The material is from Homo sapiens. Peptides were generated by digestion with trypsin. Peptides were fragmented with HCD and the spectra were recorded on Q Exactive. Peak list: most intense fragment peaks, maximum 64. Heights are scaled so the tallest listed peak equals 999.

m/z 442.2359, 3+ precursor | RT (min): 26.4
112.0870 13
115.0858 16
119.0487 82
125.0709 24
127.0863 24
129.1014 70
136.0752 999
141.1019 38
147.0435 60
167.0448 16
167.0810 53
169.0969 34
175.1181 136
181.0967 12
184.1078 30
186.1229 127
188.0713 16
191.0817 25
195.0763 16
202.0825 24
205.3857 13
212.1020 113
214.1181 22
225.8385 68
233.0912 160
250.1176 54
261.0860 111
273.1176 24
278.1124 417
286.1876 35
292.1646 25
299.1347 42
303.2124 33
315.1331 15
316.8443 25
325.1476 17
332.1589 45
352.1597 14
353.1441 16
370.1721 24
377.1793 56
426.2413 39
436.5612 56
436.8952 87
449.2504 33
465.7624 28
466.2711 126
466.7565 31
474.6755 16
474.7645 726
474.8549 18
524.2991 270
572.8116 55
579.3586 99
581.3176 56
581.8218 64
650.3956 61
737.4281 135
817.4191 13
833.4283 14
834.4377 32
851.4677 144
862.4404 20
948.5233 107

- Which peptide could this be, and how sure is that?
  YNVPNSAIYKR
Est. probability: 99%

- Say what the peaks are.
  112.0870,imm(R-17)
136.0752,imm(Y)
175.1181,y1
184.1078,int. PN-28
186.1229,int. NV-28
202.0825,int. NS
212.1020,int. PN
214.1181,int. NV
250.1176,a2
261.0860,b2-17
273.1176,int. NSA
278.1124,b2
286.1876,y2-17
292.1646,int. YK
299.1347,int. PNS
303.2124,y2
316.8443,y8(3+)
370.1721,int. PNSA
377.1793,b3
426.2413,y7(2+)
436.5612,precursor-17(3+)
436.8952,precursor-17(3+) 13C
449.2504,y3-17
465.7624,y8-18(2+)
466.2711,y3
474.7645,y8(2+)
524.2991,y9(2+)
572.8116,y10-17(2+)
579.3586,y4
581.3176,y10(2+)
581.8218,y10(2+) 13C
650.3956,y5
737.4281,y6
834.4377,y7-17
851.4677,y7
948.5233,y8